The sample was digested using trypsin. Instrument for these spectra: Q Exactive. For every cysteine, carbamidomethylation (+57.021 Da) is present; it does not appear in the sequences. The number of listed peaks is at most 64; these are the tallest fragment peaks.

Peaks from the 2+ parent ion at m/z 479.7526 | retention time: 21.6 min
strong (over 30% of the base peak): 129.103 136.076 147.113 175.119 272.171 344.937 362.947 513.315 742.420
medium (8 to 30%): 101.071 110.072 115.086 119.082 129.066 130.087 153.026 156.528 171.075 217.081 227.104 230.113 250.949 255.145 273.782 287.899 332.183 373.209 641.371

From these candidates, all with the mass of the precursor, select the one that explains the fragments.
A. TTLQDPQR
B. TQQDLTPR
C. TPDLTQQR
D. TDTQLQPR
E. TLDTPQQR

D.

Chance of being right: 99%
What each peak is:
101.07  imm. Q
175.12  y1
217.08  b2
255.15  y2-NH3
272.17  y2
513.32  y4
641.37  y5
742.42  y6